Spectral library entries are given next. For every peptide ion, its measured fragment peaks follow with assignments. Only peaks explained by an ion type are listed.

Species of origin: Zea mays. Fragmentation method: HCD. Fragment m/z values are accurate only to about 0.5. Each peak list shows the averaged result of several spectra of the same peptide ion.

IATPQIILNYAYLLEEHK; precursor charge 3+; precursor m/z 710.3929
185.15 / 780 <b2>
267.18 / 140 <y2-NH3>
284.24 / 379 <y2>
286.25 / 198 <b3>
328.33 / 47 <y5++>
384.76 / 106 <y6++>
413.31 / 210 <y3>
511.36 / 92 <b5>
524.36 / 134 <y4-H2O>
606.47 / 194 <b6-H2O>
615.63 / 215 <y15+++>
624.48 / 140 <b6>
640.51 / 95 <y10++>
737.54 / 109 <b7>
832.64 / 94 <b8-H2O>
913.66 / 214 <y15-H2O++ or y7-H2O>
922.75 / 302 <y15++>
931.60 / 999 <y7>
932.57 / 370 <y7 13C>
946.65 / 187 <b9-H2O>
964.65 / 105 <b9>
1002.62 / 540 <y8>
1003.61 / 221 <y8 13C>
1165.65 / 298 <y9>
1166.63 / 150 <y9 13C>
1279.73 / 459 <y10>
1280.72 / 234 <y10 13C>
1392.81 / 367 <y11>
1393.82 / 197 <y11 13C>
1488.95 / 39 <y12-NH3>
1505.91 / 272 <y12>
1506.87 / 173 <y12 13C>
1618.99 / 146 <y13>
1619.96 / 100 <y13 13C>
Assignment confidence: 99%

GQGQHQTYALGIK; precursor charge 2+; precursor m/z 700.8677
136.05 / 326 <Imm-Y>
147.10 / 999 <y1>
169.10 / 401 <b2-NH3>
186.10 / 615 <b2>
260.26 / 392 <y2>
317.28 / 896 <y3>
430.37 / 458 <y4>
480.34 / 299 <a5>
501.51 / 245 <y5>
508.24 / 517 <b5>
515.95 / 698 <y9++>
608.48 / 469 <y11++>
636.44 / 316 <b6>
664.38 / 450 <y6>
691.74 / 290 <p-H2O++>
765.54 / 656 <y7>
766.62 / 288 <y7 13C>
893.59 / 645 <y8>
894.55 / 269 <y8 13C>
900.53 / 212 <b8>
971.51 / 541 <b9>
1030.60 / 590 <y9>
1031.71 / 330 <y9 13C>
1084.58 / 347 <b10>
1124.59 / 229 <b11-NH3>
1141.64 / 689 <b11>
1215.74 / 277 <y11>
1216.65 / 200 <y11 13C>
Assignment confidence: 99%

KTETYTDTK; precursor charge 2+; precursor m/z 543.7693
129.10 / 999 <y1-H2O>
147.05 / 282 <y1>
248.19 / 970 <y2>
363.05 / 284 <y3>
464.11 / 304 <y4>
479.75 / 214 <y8++>
535.07 / 351 <p-H2O++>
728.19 / 198 <y6>
839.28 / 385 <b7>
840.34 / 233 <b7 13C>
857.42 / 286 <y7>
958.39 / 531 <y8>
959.33 / 353 <y8 13C>
Assignment confidence: 99%

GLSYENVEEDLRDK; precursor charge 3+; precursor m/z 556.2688
136.02 / 207 <Imm-Y>
143.14 / 999 <a2>
147.13 / 54 <y1>
171.16 / 173 <b2>
244.15 / 97 <y2-H2O>
258.15 / 49 <b3>
262.15 / 35 <y2>
403.29 / 71 <b4-H2O>
418.30 / 72 <y3>
443.92 / 42 <y7-H2O++>
452.90 / 40 <y7++>
514.41 / 33 <y4-NH3>
531.45 / 356 <y4>
559.41 / 179 <y9++>
614.99 / 229 <y10-H2O++>
624.02 / 333 <y10++>
629.47 / 59 <y5-NH3>
646.43 / 190 <y5>
705.54 / 210 <y11++>
740.17 / 94 <y12-H2O++>
745.48 / 34 <b7-H2O>
749.04 / 706 <y12++>
757.50 / 56 <y6-H2O>
758.46 / 60 <y6-NH3>
775.46 / 314 <y6>
776.43 / 130 <y6 13C>
886.50 / 124 <y7-H2O>
887.57 / 46 <y7-H2O 13C>
904.54 / 699 <y7>
905.54 / 160 <y7 13C>
1003.58 / 217 <y8>
1004.63 / 53 <y8 13C>
1100.60 / 99 <y9-NH3>
1117.60 / 235 <y9>
1118.58 / 103 <y9 13C>
1229.65 / 63 <y10-NH3>
1246.64 / 140 <y10>
1247.64 / 43 <y10 13C>
Assignment confidence: 99%